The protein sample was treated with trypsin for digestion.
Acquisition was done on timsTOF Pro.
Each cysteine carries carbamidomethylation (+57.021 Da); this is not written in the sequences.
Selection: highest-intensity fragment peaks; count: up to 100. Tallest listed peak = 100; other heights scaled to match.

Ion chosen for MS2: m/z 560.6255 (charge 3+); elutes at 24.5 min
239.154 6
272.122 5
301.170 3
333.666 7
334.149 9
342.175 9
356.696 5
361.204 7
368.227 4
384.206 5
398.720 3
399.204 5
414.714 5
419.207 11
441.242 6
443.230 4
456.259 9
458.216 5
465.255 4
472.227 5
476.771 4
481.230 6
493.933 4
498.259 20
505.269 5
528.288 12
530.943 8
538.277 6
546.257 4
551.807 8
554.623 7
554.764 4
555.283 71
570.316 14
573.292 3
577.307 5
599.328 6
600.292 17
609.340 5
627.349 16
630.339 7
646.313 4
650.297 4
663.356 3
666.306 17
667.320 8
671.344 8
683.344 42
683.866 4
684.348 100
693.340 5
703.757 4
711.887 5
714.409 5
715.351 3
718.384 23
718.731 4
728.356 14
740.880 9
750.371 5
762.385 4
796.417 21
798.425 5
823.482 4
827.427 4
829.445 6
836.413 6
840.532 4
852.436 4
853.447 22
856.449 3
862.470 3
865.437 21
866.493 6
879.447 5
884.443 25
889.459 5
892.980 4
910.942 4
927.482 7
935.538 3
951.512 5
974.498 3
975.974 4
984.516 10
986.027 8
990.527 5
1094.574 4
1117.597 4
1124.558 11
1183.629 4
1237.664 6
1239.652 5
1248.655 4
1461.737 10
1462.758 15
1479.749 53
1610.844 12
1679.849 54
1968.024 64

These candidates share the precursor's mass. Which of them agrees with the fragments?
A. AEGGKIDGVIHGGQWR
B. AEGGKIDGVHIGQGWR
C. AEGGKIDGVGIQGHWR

Pick C, AEGGKIDGVGIQGHWR. The b and y ions that match come to 10 for A, 10 for B and 17 for C.

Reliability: 99%
Peak labels: 361.204 [y2+] | 498.259 [y3+] | 555.283 [y4+] | 683.344 [y5+] | 342.175 [y5++] | 796.417 [y6+] | 398.720 [y6++] | 853.447 [y7+] | 476.771 [y8++] | 505.269 [y9++] | 1124.558 [y10+] | 1237.664 [y11+] | 711.887 [y13++] | 493.933 [y14+++] | 443.230 [b5+] | 671.344 [b7+] | 728.356 [b8+] | 827.427 [b9+] | 884.443 [b10+] | 481.230 [y3-NH3+] | 666.306 [y5-NH3+] | 333.666 [y5-NH3++] | 836.413 [y7-NH3+] | 1462.758 [y14-NH3+] | 554.623 [prec-H2O+++]